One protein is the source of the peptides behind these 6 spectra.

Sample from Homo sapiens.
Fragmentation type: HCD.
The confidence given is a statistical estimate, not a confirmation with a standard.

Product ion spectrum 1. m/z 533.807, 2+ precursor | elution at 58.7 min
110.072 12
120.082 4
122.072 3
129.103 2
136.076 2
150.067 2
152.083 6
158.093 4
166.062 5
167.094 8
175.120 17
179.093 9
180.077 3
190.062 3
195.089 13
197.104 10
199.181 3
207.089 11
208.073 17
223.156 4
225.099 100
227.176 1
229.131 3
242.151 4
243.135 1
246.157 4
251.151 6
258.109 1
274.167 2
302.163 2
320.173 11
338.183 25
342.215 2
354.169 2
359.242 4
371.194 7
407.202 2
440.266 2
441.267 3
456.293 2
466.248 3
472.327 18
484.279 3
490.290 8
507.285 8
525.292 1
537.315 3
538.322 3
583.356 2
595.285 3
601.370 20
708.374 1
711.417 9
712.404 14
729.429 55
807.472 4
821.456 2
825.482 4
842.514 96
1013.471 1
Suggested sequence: SHLQELLAR (confidence 99%)
Peak annotations:
imm(H)	110.072
y1-NH3	158.093
y1	175.120
a2	197.104
internal LL-CO	199.181
b2-H2O	207.089
internal HL-CO	223.156
b2	225.099
internal LL	227.176
y2-NH3	229.131
internal LQ	242.151
internal EL	243.135
y2	246.157
internal HL	251.151
internal QE	258.109
b3-H2O	320.173
b3	338.183
y3-NH3	342.215
y3	359.242
internal LQE	371.194
b4	466.248
y4	472.327
internal LQEL	484.279
y8(2+)	490.290
parent-NH3(2+)	525.292
y5-H2O	583.356
b5	595.285
y5	601.370
b6	708.374
y6-H2O	711.417
y6-NH3	712.404
y6	729.429
b7	821.456
y7-NH3	825.482
y7	842.514

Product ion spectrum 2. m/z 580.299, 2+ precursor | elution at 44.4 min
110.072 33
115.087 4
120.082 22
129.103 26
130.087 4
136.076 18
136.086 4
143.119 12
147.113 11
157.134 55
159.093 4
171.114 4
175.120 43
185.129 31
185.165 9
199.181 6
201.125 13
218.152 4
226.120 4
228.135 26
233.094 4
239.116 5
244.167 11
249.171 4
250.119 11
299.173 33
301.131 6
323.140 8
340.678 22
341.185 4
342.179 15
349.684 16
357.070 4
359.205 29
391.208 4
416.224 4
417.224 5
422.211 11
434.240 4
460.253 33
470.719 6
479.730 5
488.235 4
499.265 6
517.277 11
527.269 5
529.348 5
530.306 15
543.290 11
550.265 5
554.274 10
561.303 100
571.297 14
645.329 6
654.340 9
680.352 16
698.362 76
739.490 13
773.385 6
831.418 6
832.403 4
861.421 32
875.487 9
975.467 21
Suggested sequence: ALNYHTTPSR (confidence 99%)
Peak annotations:
imm(H)	110.072
imm(Y)	136.076
a2	157.134
y1	175.120
b2	185.129
internal LN	228.135
internal HT	239.116
b3	299.173
internal YH	301.131
y6-H2O(2+)	340.678
y3-NH3	342.179
y6(2+)	349.684
y3	359.205
y7-H2O(2+)	422.211
y4	460.253
y8-NH3(2+)	479.730
y8(2+)	488.235
y5-H2O	543.290
y5	561.303
parent-H2O(2+)	571.297
y6-H2O	680.352
y6	698.362
y7	861.421
y8	975.467

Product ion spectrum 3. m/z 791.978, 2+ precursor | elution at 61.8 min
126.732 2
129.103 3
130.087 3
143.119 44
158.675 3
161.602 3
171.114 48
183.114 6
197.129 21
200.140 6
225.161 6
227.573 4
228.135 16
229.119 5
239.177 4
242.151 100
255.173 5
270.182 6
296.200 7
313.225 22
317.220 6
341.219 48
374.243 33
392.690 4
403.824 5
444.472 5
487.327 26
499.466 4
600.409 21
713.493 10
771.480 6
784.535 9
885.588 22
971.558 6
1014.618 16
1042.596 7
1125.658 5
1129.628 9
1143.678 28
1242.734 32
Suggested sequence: GLAVVEETALLLGGLK (confidence 99%)
Peak annotations:
y1-H2O	129.103
y1-NH3	130.087
a2	143.119
b2	171.114
internal LGG	228.135
internal VE	229.119
b3	242.151
internal AVV	270.182
a4	313.225
y3	317.220
b4	341.219
y4	374.243
y5	487.327
y6	600.409
y7	713.493
y8	784.535
y9	885.588
y10	1014.618
y11-H2O	1125.658
y11	1143.678
y12	1242.734

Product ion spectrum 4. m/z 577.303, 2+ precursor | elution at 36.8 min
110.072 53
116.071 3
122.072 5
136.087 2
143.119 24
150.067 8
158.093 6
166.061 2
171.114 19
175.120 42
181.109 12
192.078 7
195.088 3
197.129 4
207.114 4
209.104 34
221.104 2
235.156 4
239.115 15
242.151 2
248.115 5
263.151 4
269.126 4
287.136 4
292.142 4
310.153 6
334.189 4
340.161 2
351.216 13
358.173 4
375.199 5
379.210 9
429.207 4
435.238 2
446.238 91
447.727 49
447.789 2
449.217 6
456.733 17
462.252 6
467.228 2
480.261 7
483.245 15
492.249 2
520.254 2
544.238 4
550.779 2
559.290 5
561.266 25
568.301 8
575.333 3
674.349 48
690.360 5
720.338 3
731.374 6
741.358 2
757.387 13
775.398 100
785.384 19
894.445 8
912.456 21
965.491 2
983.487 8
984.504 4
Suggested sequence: GLAHTLDAAER (confidence 99%)
Peak annotations:
imm(H)	110.072
a2	143.119
y1-NH3	158.093
b2	171.114
y1	175.120
internal AH-CO	181.109
internal AH	209.104
internal HT-H2O	221.104
internal HT	239.115
b3	242.151
y2-NH3	287.136
internal AHT-H2O	292.142
internal AHT	310.153
a4	351.216
y3-NH3	358.173
y3	375.199
b4	379.210
y4-NH3	429.207
y4	446.238
y8-H2O(2+)	447.727
y8(2+)	456.733
b5-H2O	462.252
internal HTLD	467.228
b5	480.261
y9-H2O(2+)	483.245
y9(2+)	492.249
y5-NH3	544.238
y5	561.266
parent-H2O(2+)	568.301
b6-H2O	575.333
y6	674.349
b7-H2O	690.360
y7-H2O	757.387
y7	775.398
y8-H2O	894.445
y8	912.456
y9-H2O	965.491
y9	983.487

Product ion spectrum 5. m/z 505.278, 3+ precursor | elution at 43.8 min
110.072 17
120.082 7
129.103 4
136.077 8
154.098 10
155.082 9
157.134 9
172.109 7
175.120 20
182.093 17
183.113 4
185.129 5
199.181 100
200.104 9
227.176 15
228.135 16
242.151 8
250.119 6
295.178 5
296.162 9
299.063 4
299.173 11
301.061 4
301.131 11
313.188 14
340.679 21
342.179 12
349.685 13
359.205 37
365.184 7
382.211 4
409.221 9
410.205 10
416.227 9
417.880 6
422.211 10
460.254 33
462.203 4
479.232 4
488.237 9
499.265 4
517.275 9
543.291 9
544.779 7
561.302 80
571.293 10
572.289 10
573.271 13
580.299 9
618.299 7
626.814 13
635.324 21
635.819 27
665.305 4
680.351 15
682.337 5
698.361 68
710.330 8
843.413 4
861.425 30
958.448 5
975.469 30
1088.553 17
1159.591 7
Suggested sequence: IIQALNYHTTPSR (confidence 99%)
Peak annotations:
imm(H)	110.072
imm(Y)	136.077
internal AL-CO	157.134
internal QA-CO	172.109
y1	175.120
internal AL	185.129
a2	199.181
internal QA	200.104
b2	227.176
internal LN	228.135
internal IQ	242.151
internal ALN	299.173
internal YH	301.131
internal IQA	313.188
y6-H2O(2+)	340.679
y3-NH3	342.179
y6(2+)	349.685
y3	359.205
y7-H2O(2+)	422.211
y4	460.254
y8-H2O(2+)	479.232
y8(2+)	488.237
y5-H2O	543.291
y9(2+)	544.779
y5	561.302
y10-H2O(2+)	571.293
y10(2+)	580.299
y11-H2O(2+)	635.324
y11-NH3(2+)	635.819
y6-H2O	680.351
y6	698.361
y7-H2O	843.413
y7	861.425
y8-NH3	958.448
y8	975.469
y9	1088.553
y10	1159.591

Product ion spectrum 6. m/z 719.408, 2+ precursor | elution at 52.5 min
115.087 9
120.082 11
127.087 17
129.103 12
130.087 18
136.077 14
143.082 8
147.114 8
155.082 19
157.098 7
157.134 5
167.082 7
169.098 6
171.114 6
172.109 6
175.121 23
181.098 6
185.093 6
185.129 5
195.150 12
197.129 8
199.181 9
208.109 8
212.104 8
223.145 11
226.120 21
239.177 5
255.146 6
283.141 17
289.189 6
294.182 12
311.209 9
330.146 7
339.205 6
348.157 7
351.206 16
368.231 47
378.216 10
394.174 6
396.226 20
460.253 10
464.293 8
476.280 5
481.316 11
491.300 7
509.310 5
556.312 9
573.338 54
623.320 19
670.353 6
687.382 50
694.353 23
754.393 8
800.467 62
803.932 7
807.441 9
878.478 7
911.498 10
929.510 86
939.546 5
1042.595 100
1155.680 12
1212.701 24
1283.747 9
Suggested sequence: GPAGLLELNPTSLR (confidence 99%)
Peak annotations:
a2	127.087
b2	155.082
internal PA	169.098
internal GL	171.114
y1	175.121
b3-H2O	208.109
internal NP	212.104
b3	226.120
a4	255.146
b4	283.141
internal PAGL	339.205
a5	368.231
b5-H2O	378.216
b5	396.226
y4	476.280
a6	481.316
b6-H2O	491.300
b6	509.310
y5-NH3	556.312
y5	573.338
y6-NH3	670.353
y6	687.382
y7	800.467
y8-H2O	911.498
y8	929.510
y9	1042.595
y10	1155.680
y11	1212.701
y12	1283.747

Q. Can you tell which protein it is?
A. Kelch-like protein 34 (KLHL34, Q8N239).

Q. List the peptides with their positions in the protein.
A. GLAHTLDAAER (142-152), SHLQELLAR (156-164), GPAGLLELNPTSLR (167-180), IIQALNYHTTPSR (252-264), ALNYHTTPSR (255-264), GLAVVEETALLLGGLK (565-580).

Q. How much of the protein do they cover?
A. They cover 10% of the protein, 63 of its 644 residues.